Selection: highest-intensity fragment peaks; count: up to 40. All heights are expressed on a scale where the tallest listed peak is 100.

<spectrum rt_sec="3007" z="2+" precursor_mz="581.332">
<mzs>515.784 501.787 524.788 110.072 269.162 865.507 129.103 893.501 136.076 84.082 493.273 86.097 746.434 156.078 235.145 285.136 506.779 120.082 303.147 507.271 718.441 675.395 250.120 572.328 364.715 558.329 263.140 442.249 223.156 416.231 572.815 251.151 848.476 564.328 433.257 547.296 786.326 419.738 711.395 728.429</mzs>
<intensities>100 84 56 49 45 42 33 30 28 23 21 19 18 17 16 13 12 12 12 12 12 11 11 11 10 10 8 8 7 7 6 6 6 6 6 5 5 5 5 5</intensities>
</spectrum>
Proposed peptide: RYLNKAFHI [confident, 99%]
Formula: C55H84N16O12; Calculated mass: 1160.6455 Da; Share of listed intensity explained: 62%; Bond coverage: 6 of 8; Source protein: Condensin-2 complex subunit D3 (NCAPD3, P42695); Residues: 683-691; Neutral mass: 1160.649 Da; Order not shown by the fragments: R1-L3
Fragment annotation:
m/z 84.082: immonium K-NH3
m/z 86.097: immonium L/I
m/z 110.072: immonium H
m/z 120.082: immonium F
m/z 136.076: immonium Y
m/z 251.151: y2-H2O
m/z 269.162: y2
m/z 285.136: internal FH
m/z 303.147: b2-NH3
m/z 364.715: b6-H2O++
m/z 416.231: y3
m/z 433.257: b3
m/z 506.779: b8-H2O++
m/z 507.271: b8-NH3++
m/z 515.784: b8++
m/z 547.296: b4
m/z 572.328: prec-H2O++
m/z 572.815: prec-NH3++
m/z 675.395: b5
m/z 718.441: a6
m/z 728.429: b6-H2O
m/z 746.434: b6
m/z 865.507: a7
m/z 893.501: b7

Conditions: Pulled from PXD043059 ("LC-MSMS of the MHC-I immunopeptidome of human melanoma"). The sample material stems from Homo sapiens. Conditions of this sample: extract: MHC class I immunoprecipitated peptides. Digestion enzyme: none used. Instrument | orbitrap.